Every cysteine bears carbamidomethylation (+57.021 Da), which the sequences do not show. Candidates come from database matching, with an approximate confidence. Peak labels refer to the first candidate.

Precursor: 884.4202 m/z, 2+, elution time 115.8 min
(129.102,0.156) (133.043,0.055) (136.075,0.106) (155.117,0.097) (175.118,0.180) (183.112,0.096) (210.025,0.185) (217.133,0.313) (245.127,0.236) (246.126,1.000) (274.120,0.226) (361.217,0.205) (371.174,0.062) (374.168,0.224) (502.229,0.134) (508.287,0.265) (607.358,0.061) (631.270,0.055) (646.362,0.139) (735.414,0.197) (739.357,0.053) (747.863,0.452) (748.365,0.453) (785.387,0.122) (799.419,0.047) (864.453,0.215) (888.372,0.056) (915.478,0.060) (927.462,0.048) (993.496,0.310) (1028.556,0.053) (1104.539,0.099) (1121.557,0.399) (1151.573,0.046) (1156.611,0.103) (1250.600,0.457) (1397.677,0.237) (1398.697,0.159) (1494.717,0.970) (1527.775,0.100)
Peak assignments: a1 133.043, y1 175.118, internal PF-CO 217.133, internal PF 245.127, a2 246.126, b2 274.120, y3 361.217, b3 371.174, internal PFE 374.168, internal PFEQ 502.229, y4 508.287, y5 607.358, internal PFEQE 631.270, y6 735.414, y12-NH3++ 739.357, y12++ 747.863, y12++ 13C 748.365, y7 864.453, y8 993.496, y9-NH3 1104.539, y9 1121.557, y10 1250.600, y11 1397.677, y12 1494.717
Best hit: CLPFEQEEQVFSVR [99%]
Modifications: only the fixed ones
Elemental formula: C78H118N20O25S
Calculated monoisotopic mass: 1766.8298 Da
Mass error: -2.2 ppm
Matched intensity: 81%
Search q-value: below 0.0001
Taxon: Pseudomonas aeruginosa
Residues the ladder does not order: C1-L2, S12-V13

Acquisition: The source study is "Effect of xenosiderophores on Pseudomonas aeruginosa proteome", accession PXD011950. The analysed material came from Pseudomonas aeruginosa PAO1. Recorded for this sample: strain: PAO1; material: cell lysate; medium: iron-starvation medium. Peptides were produced with trypsin as the protease. For these measurements the instrument was Q Exactive.